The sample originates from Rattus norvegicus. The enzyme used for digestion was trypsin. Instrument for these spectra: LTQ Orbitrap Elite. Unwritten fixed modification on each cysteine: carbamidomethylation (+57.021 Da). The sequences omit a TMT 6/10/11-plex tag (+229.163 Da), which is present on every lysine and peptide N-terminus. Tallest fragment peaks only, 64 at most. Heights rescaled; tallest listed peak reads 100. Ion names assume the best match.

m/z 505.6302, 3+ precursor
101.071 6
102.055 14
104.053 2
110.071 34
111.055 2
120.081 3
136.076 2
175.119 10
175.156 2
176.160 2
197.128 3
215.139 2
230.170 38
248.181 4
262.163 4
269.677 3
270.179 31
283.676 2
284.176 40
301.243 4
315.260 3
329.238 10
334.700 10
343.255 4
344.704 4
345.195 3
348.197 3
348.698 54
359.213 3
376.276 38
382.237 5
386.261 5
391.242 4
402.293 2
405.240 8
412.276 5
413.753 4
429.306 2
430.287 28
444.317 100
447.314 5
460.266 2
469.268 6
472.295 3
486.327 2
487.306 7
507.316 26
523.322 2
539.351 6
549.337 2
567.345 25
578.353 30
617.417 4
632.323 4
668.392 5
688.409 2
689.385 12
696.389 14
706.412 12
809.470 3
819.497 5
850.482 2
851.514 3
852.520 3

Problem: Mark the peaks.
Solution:
y1 +K	376.276
y2 +M	507.316
y3 +A	578.353
y4 +Q	706.412
y5 +L	819.497
b1 +V	329.238
b2 +T	430.287
b3 +H	567.345
b3^2+	284.176
b4 +E	696.389
b4^2+	348.698
b5 +L	809.470
b5^2+	405.240
b6^2+ +Q	469.268
y4-NH3	689.385
y4-NH3^2+	345.195
b2-H2O	412.276
b3-H2O	549.337
b6-H2O^2+	460.266
a1	301.243
a2	402.293
a3	539.351
a4	668.392
imm(Q)	101.071
imm(E)	102.055
imm(M)	104.053
imm(H)	110.071
whole tag	230.170

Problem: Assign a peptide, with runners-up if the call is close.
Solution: VTHELQAMK
P(correct): 99%

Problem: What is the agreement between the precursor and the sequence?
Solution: Calculated m/z: 505.6304; error: -0.3 ppm.